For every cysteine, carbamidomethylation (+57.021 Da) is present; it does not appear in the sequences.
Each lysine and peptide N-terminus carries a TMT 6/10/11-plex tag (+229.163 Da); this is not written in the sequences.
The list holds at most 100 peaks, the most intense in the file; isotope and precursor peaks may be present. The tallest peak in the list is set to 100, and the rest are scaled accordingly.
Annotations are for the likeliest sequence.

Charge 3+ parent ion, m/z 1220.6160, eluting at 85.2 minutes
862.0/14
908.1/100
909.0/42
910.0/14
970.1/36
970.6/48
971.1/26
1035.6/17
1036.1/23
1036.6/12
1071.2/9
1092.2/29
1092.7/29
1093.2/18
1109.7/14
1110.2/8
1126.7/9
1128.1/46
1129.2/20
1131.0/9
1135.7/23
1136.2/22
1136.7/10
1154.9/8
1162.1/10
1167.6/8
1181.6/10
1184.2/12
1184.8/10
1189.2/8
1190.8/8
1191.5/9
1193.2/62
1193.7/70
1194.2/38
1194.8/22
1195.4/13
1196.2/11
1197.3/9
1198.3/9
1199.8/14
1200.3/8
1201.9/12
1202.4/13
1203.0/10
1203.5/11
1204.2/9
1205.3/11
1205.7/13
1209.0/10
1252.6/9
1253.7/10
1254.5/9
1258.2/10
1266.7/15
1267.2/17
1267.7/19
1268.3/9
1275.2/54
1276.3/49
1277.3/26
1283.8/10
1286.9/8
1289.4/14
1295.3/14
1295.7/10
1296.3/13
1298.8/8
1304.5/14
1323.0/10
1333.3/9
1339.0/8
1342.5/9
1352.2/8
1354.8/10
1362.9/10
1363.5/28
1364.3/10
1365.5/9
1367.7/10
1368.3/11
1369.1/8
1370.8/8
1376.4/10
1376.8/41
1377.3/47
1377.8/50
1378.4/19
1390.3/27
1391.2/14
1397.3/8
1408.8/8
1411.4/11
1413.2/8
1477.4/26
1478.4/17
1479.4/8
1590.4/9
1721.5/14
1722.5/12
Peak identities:
y6: 908.1
y7: 1071.2
y9: 1275.2
b12++: 970.6
b14++: 1092.2
b16++: 1193.2
b19++: 1376.8
y18-H2O++: 1189.2
y6 isotope: 909.0
y9 isotope: 1276.3
Interpretation: FVTSKNECLWTDMLSNFGYPGYQSK (long shot)

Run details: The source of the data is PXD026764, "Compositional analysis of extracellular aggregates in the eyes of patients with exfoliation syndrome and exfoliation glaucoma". The sample comes from Homo sapiens. Recorded for this sample: material: lens capsule; fraction: 40% acetonitrile elution step. Digestion: trypsin. Mass spectrometer: Orbitrap Fusion. Fragmentation method: CID. Low-resolution MS/MS; allow 0.5 m/z on fragment masses.